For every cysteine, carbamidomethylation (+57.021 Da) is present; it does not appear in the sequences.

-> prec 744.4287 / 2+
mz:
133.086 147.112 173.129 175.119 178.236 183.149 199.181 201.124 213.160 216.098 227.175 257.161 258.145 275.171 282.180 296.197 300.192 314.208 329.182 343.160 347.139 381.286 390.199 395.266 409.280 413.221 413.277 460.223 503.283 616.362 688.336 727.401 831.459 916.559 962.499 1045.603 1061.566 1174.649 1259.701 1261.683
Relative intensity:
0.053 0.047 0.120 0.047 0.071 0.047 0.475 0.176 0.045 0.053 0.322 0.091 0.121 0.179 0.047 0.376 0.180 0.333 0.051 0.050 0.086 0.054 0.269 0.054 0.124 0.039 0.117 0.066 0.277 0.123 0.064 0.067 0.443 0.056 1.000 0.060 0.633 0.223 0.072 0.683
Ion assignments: 147.112: y1 +K, 275.171: y2 +Q, 390.199: y3 +D, 503.283: y4 +L, 616.362: y5 +I, 831.459: y7 +SQ, 962.499: y8 +M, 1061.566: y9 +V, 1174.649: y10 +L, 1261.683: y11 +S, 227.175: b2 +LL, 314.208: b3 +S, 257.161: y2-H2O, 258.145: y2-NH3, 727.401: y6-NH3, 296.197: b3-H2O, 409.280: b4-H2O, 199.181: a2, 173.129: int LS-CO, 201.124: int LS, 213.160: int LV, 216.098: int SQ, 282.180: int SLV-H2O, 300.192: int SLV, 329.182: int SQI, 347.139: int MSQ, 413.277: int LSLV, 460.223: int MSQI
Match: LLSLVMSQILDQK
Reliability: high, 99%
Formula: C66H118N16O20S | Calculated monoisotopic mass: 1486.8429 Da | Precursor mass error: -0.0 ppm | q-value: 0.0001

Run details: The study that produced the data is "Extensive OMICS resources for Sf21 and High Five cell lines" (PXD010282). Species in the dataset: Spodoptera frugiperda and Trichoplusia ni. Sample conditions: strain: High Five; material: cells; extract: tryptic peptides, high pH reversed-phase prefractionated; method: MaxQuant Andromeda peak list, HCD FTMS. The proteins had been digested by trypsin. Note that fragments of known charge are reported as if singly charged.